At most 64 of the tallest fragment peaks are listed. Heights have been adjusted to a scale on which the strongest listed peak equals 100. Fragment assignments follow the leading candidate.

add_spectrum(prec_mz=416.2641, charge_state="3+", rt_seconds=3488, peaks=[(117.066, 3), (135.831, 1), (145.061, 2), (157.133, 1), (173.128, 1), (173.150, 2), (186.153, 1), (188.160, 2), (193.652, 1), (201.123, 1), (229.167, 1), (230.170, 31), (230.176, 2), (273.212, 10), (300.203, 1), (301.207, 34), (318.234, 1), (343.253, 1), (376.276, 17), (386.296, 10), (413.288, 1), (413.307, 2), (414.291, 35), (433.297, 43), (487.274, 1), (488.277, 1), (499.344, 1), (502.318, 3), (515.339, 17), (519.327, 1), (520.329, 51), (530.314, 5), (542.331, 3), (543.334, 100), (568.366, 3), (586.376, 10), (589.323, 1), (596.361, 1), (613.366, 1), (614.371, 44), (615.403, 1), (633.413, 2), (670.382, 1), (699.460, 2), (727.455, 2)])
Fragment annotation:
mz,ion
376.276,y1
433.297,y2
520.329,y3
633.413,y4
301.207,b1
414.291,b2
543.334,b3
614.371,b4
727.455,b5
502.318,y3-H2O
615.403,y4-H2O
596.361,b4-H2O
273.212,a1
386.296,a2
515.339,a3
586.376,a4
699.460,a5
117.066,SG-CO internal
145.061,SG internal
173.128,LS-CO internal
201.123,LS internal
230.170,intact tag
Possible sequences:
#1 (+229.16)-AIEALSGK(+229.16), 0.99
Modified residues: a TMT 6/10/11-plex tag on the N-terminus and a TMT 6/10/11-plex tag on K8; Calculated mass: 1245.7698 Da; Precursor error: +0.5 ppm; Backbone bonds with an ion: 7 of 7; Taxon: Homo sapiens; Order not shown by the fragments: none

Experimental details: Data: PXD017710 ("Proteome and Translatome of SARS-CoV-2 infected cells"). Biological source: Homo sapiens. Conditions of this sample: run type: fraction series; material: cells; fraction: 5. Proteolysis was carried out with trypsin. How were the spectra acquired? On Q Exactive HF, using HCD.